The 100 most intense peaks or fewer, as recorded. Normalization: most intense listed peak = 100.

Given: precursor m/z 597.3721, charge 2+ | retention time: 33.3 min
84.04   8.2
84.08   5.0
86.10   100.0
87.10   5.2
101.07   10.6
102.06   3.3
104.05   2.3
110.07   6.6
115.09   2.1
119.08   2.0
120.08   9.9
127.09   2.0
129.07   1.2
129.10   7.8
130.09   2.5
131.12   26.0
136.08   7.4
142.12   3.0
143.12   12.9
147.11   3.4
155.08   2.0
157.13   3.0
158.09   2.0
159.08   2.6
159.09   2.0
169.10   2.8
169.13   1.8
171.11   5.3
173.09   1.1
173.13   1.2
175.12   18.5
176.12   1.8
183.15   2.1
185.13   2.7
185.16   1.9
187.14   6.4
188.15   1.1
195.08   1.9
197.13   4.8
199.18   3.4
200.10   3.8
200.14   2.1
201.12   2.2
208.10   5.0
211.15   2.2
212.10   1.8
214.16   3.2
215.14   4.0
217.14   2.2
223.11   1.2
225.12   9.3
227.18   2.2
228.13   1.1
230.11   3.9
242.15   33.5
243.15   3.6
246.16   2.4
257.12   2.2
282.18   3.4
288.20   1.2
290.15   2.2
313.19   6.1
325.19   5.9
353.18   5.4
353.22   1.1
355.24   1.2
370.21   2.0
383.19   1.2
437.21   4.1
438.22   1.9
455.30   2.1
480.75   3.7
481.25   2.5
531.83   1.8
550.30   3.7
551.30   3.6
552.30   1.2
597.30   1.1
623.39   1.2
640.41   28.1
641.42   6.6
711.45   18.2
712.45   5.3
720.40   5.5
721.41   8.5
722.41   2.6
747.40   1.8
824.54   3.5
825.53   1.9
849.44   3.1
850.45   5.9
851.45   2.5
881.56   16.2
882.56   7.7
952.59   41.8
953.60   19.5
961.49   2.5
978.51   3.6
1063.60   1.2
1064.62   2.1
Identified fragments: 175.12 is y1+ | 246.16 is y2+ | 640.41 is y6+ | 711.45 is y7+ | 824.54 is y8+ | 881.56 is y9+ | 952.59 is y10+ | 242.15 is b2+ | 313.19 is b3+ | 370.21 is b4+ | 158.09 is y1-NH3+ | 455.30 is y4-NH3+ | 623.39 is y6-NH3+ | 225.12 is b2-NH3+ | 353.18 is b4-NH3+ | 214.16 is a2+ | 129.07 is internal-AG | 143.12 is internal-GL-CO | 157.13 is internal-LA-CO | 169.10 is internal-AP | 171.11 is internal-GL | 185.13 is internal-LA | 199.18 is internal-LI-CO | 200.10 is internal-QA | 227.18 is internal-LI | 257.12 is internal-QAG | 282.18 is internal-LAP | 353.22 is internal-LAPA | 84.04 is imm(Q-NH3) | 86.10 is imm(L/I) | 101.07 is imm(Q) | 87.10 is imm(L/I) M+1 | 176.12 is y1+ M+1 | 243.15 is b2+ M+1 | 641.42 is y6+ M+1 | 712.45 is y7+ M+1 | 882.56 is y9+ M+1 | 953.60 is y10+ M+1
Interpretation: LQAGLAPALIAR
Confidence: 99%
Mods: none
Chemical formula: C54H96N16O14
Precursor mass error: +0.4 ppm
Share of listed intensity explained: 65%
Stretches of unproven order: L1-Q2, P7-I10

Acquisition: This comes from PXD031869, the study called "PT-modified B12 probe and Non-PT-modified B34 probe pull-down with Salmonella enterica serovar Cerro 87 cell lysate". The sample was sourced from Salmonella enterica subsp. enterica serovar Cerro. Recorded for this sample: strain: Cerro 87; material: cell lysate pull-down; medium: LB; treatment: PT-modified DNA probe B12 pull-down. For digestion, trypsin was used. The mass spectrometer was Q Exactive.